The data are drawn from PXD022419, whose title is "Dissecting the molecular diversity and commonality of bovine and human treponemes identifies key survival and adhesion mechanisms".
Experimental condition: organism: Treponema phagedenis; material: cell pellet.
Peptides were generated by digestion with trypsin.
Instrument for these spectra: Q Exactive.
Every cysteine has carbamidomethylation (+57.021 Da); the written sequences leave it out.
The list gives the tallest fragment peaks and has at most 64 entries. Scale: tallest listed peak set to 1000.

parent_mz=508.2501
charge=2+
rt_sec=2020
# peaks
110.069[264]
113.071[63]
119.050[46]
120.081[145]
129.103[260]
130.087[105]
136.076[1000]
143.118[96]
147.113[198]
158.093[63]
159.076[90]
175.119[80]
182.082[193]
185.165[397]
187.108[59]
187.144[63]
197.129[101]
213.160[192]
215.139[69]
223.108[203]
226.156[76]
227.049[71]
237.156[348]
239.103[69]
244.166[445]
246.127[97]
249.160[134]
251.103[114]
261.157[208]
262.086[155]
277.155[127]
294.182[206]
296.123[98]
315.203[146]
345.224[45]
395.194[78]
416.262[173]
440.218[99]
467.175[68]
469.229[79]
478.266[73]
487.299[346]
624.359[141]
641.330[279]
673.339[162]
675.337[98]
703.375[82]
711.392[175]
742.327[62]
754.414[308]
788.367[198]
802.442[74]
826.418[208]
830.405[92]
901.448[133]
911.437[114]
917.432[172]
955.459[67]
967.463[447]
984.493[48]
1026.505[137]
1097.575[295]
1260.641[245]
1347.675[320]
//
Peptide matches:
* TCIYYAPK [99%]
Mass error: +1.2 ppm | Intensity explained: 29% | Bond coverage: 6 of 7 | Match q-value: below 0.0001 | Protein: Iron-containing alcohol dehydrogenase (bdhA, A0A0B7GZQ6) | Stretches of unproven order: T1-C2
Peak annotations: imm. Y 136.076, y(2) 244.166, y(6) 754.414, y(5) 641.330, y(1)-H2O 129.103, y(1) 147.113, b(2) 262.086, y(3) 315.203, y(1)-NH3 130.087, int IYY 440.218, y(2)-H2O 226.156, y(4) 478.266